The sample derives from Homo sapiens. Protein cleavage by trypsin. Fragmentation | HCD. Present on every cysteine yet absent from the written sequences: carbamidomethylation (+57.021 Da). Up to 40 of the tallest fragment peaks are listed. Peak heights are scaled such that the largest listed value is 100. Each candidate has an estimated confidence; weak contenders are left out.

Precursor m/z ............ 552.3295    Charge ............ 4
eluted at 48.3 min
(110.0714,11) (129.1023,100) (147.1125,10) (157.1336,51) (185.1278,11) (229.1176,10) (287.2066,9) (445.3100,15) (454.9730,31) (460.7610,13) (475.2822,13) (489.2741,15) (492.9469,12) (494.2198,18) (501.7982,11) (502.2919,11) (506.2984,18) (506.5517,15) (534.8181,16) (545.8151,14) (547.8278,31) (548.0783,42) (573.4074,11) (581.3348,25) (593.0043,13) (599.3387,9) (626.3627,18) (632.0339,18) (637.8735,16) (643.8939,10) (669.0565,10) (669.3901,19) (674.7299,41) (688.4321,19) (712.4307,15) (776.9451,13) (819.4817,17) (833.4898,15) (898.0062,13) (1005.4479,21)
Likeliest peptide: ALKVEIEHLQLLMDKAKVK (99%)
PTMs: none; Explained intensity: 72%; Cleavages seen: 14 of 18; From protein: Kinesin-like protein KIF6 (KIF6, Q6ZMV9); Stretches of unproven order: A1-L2, L9-Q10, A16-V18
Ion assignments:
(110.0714,11)[imm H] (129.1023,100)[y1-18] (147.1125,10)[y1] (157.1336,51)[a2] (185.1278,11)[b2] (229.1176,10)[internal-VE] (287.2066,9)[y5^2+] (445.3100,15)[y4] (454.9730,31)[?] (460.7610,13)[b8^2+] (475.2822,13)[y12^3+] (489.2741,15)[?] (492.9469,12)[?] (494.2198,18)[?] (501.7982,11)[?] (502.2919,11)[?] (506.2984,18)[y17^4+] (506.5517,15)[y17^4+ isotope] (534.8181,16)[?] (545.8151,14)[?] (547.8278,31)[precursor-18^4+] (548.0783,42)[precursor-17^4+] (573.4074,11)[y5] (581.3348,25)[b10^2+] (593.0043,13)[?] (599.3387,9)[?] (626.3627,18)[?] (632.0339,18)[y16^3+] (637.8735,16)[b11^2+] (643.8939,10)[y11^2+] (669.0565,10)[?] (669.3901,19)[?] (674.7299,41)[y17^3+] (688.4321,19)[y6] (712.4307,15)[y12^2+] (776.9451,13)[y13^2+] (819.4817,17)[y7] (833.4898,15)[y14^2+] (898.0062,13)[y15^2+] (1005.4479,21)[?]